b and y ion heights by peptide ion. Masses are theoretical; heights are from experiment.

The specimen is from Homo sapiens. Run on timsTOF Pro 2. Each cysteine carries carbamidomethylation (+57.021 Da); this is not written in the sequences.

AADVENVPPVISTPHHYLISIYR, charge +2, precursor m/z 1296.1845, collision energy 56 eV
peak 486.219 / 999 b5+, peak 699.331 / 846 b7+, peak 764.466 / 657 y6+, peak 1298.700 / 369 y10+, peak 1399.748 / 369 y11+

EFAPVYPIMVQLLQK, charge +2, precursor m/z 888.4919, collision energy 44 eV
peak 277.118 / 821 b2+, peak 348.155 / 766 b3+, peak 445.208 / 89 b4+, peak 501.340 / 650 y4+, peak 544.277 / 705 b5+, peak 629.398 / 349 y5+
peak 707.340 / 630 b6+, peak 859.507 / 650 y7+, peak 1069.644 / 999 y9+, peak 1232.707 / 171 y10+, peak 1331.776 / 342 y11+, peak 1428.828 / 185 y12+

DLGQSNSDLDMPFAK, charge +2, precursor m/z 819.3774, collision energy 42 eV
peak 365.218 / 438 y3+, peak 462.271 / 999 y4+, peak 501.230 / 494 b5+, peak 593.312 / 566 y5+, peak 702.305 / 453 b7+, peak 708.339 / 340 y6+
peak 817.332 / 309 b8+, peak 821.423 / 654 y7+, peak 936.450 / 556 y8+, peak 1023.482 / 510 y9+, peak 1045.443 / 700 b10+, peak 1224.557 / 639 y11+

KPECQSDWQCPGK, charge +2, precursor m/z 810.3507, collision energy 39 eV
peak 301.187 / 999 y3+, peak 461.218 / 487 y4+, peak 730.319 / 540 b6+, peak 845.346 / 495 b7+, peak 890.383 / 258 y7+

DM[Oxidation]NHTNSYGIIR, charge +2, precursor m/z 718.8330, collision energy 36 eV
peak 401.287 / 616 y3+, peak 615.219 / 924 b5+, peak 708.404 / 896 y6+, peak 816.294 / 579 b7+, peak 822.447 / 700 y7+, peak 923.495 / 420 y8+
peak 1036.379 / 738 b9+, peak 1174.596 / 999 y10+